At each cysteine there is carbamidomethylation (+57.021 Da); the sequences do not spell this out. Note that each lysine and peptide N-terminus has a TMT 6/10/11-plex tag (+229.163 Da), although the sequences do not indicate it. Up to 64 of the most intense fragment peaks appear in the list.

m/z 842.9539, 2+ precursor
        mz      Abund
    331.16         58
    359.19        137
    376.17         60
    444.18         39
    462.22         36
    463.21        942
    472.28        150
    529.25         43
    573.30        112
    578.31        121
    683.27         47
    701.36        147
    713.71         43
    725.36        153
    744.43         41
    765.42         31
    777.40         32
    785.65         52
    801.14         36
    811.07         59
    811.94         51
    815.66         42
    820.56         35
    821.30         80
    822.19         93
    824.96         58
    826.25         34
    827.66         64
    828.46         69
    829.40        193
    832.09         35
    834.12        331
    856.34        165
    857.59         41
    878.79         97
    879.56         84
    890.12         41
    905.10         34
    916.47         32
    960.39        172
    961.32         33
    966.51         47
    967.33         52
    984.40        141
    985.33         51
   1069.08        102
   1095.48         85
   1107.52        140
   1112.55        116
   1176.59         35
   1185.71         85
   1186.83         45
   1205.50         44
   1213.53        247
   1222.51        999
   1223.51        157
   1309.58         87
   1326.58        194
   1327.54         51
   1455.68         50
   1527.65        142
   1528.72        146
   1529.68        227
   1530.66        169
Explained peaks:
376.17: y1 +K
463.21: y2 +S
578.31: y3 +D
725.36: y4 +F
856.34: y5 +M
984.40: y6 +Q
1112.55: y7 +Q
1213.53: y8 +T
1326.58: y9 +L
359.19: b1 +E
472.28: b2 +L
573.30: b3 +T
701.36: b4 +Q
829.40: b5 +Q
960.39: b6 +M
1107.52: b7 +F
1222.51: b8 +D
1309.58: b9 +S
966.51: y6-H2O
967.33: y6-NH3
1095.48: y7-NH3
683.27: b4-H2O
1205.50: b8-NH3
331.16: a1
444.18: a2
834.12: precursor-H2O++
961.32: b6 iso1
985.33: y6 iso1
1223.51: b8 iso1
1327.54: y9 iso1
Interpretation: ELTQQMFDSK - 0.99
Mods: only the fixed ones; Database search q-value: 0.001; Observed mass: 1683.893 Da

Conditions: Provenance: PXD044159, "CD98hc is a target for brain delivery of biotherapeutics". The origin of the sample is Homo sapiens. Proteolysis was carried out with trypsin. The measurements used Orbitrap Fusion as the mass spectrometer and CID for fragmentation. Fragments were measured at unit resolution, so match them within 0.5 m/z.